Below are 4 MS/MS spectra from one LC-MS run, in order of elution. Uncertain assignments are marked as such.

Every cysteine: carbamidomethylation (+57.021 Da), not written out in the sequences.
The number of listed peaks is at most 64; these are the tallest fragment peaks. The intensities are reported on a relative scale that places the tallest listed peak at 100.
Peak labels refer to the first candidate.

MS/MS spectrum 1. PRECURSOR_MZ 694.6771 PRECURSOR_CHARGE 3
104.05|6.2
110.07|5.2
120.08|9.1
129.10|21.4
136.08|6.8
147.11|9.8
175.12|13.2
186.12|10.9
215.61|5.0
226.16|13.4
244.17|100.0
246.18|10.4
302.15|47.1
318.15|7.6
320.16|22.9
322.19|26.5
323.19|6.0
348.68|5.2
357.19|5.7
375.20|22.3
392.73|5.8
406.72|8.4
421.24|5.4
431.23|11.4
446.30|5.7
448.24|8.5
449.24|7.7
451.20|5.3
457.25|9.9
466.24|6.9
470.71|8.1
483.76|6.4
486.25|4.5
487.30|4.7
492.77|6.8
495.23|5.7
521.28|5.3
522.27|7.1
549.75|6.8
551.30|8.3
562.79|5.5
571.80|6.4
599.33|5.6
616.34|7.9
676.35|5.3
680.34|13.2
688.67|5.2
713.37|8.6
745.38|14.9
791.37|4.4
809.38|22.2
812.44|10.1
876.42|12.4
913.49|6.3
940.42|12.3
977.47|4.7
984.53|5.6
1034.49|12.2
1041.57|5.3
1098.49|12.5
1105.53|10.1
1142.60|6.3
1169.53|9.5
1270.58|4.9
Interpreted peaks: 175.12 y1 +R, 186.12 b2 +KG, 323.19 b3 +H, 486.25 b4 +Y, 599.33 b5 +L, 713.37 b6 +N, 357.19 b6 2+, 812.44 b7 +V, 406.72 b7 2+, 913.49 b8 +T, 457.25 b8 2+, 984.53 b9 +A, 492.77 b9 2+, 521.28 b10 2+ +G, 1142.60 b11 +T, 571.80 b11 2+, 348.68 b6-NH3 2+, 448.24 b8-H2O 2+, 483.76 b9-H2O 2+, 562.79 b11-H2O 2+, 104.05 immonium M, 110.07 immonium H, 136.08 immonium Y
Candidate peptides: {"KGHYLNVTAGTVEEM[Oxidation]MKR as its M+2 isotope": "50%", "KGHYLNVTAGTVEEMM[Oxidation]KR as its M+2 isotope": "40%"}
Same sequence; the site is what is uncertain.

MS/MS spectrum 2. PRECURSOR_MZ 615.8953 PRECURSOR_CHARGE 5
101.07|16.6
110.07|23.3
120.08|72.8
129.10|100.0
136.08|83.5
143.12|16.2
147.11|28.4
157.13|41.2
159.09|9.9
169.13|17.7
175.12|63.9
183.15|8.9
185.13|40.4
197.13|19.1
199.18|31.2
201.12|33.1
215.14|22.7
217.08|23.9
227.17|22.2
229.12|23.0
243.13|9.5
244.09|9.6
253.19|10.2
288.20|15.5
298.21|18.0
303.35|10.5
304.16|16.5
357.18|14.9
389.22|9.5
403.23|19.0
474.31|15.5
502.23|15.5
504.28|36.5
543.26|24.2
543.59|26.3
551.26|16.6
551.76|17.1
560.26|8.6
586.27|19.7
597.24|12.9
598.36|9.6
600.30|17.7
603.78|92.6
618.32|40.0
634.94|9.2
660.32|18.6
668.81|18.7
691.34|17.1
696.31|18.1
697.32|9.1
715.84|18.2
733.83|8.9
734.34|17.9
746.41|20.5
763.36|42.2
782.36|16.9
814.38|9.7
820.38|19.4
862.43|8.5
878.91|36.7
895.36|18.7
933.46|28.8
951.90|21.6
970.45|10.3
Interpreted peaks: no ion series assigned
Candidate peptides: unknown

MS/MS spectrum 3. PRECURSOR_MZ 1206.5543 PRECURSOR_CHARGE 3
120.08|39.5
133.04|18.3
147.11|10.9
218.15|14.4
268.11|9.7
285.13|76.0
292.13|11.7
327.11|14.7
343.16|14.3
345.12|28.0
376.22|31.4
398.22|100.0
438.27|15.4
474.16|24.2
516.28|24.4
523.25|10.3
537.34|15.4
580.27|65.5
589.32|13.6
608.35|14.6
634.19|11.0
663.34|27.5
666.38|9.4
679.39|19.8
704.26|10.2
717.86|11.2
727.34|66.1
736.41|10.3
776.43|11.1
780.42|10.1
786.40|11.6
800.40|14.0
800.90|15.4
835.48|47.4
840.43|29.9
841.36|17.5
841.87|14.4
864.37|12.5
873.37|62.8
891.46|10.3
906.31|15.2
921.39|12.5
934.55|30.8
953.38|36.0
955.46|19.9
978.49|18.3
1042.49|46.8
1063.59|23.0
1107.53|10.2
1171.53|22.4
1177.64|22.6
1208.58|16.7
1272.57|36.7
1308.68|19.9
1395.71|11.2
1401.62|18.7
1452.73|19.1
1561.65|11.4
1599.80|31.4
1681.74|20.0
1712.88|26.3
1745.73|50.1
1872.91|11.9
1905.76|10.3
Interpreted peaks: no ion series assigned
Candidate peptides: no peptide assigned

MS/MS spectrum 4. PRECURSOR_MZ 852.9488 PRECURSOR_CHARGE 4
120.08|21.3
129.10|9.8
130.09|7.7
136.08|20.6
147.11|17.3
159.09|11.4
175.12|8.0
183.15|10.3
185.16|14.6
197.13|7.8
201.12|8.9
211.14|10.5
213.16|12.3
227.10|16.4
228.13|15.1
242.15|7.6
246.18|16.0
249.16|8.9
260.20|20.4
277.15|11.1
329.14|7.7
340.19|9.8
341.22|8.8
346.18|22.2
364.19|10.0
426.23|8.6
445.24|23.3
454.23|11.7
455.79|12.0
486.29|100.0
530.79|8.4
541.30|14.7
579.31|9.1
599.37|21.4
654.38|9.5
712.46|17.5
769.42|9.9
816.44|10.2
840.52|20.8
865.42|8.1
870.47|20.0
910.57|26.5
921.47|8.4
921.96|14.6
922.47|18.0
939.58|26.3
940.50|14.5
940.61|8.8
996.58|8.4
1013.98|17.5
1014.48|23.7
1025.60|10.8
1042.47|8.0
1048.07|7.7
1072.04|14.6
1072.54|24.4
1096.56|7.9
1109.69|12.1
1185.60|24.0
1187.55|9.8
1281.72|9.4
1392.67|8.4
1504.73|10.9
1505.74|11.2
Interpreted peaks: 147.11 y1 +K, 246.18 y2 +V, 579.31 y5 +FAD, 921.47 y8 +NLD, 1392.67 y13, 865.42 y16 2+ +LSH, 921.96 y17 2+ +I, 1072.04 y20 2+ +SNV, 1185.60 y23 2+ +GGI, 213.16 b2 +LV, 541.30 b5 +DNV, 654.38 b6 +L, 129.10 y1-H2O, 130.09 y1-NH3, 185.16 a2, 228.13 internal AVG, 329.14 internal VDN, 341.22 internal INL, 120.08 immonium F, 922.47 y17 2+ iso1, 1072.54 y20 2+ iso1
Candidate peptides: {"LVDNVLSQAVGGISNVILSHGAN[Deamidated]DINLDFADVK": "60%", "LVDNVLSQAVGGISNVILSHGANDIN[Deamidated]LDFADVK": "20%", "anything else": "20%"}
Same sequence; the site is what is uncertain.

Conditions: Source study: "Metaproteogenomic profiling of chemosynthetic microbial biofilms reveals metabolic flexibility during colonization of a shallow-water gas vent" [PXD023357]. Metaproteogenomic study of filamentous chemosynthetic microbial biofilms at a shallow-water CO2/H2S gas vent, comparing a young biofilm (grown 4 days on glass slides) with an established filament community on rocks. One sample of each stage was analysed by label-free metaproteomics, with metagenomes used for protein identification. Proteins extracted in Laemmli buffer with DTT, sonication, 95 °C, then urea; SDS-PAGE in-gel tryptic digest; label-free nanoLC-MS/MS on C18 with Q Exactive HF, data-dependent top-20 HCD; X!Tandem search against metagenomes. Sample details: organism: microbial mat metagenome (Epsilon- and Gammaproteobacteria); material: filamentous microbial biofilm; setting: shallow-water marine gas vent, about 3 m depth; extract: total protein, Laemmli buffer and urea, in-gel trypsin digest; method: label-free nanoLC-MS/MS, C18, Q Exactive HF, data-dependent acquisition. The digestion used trypsin.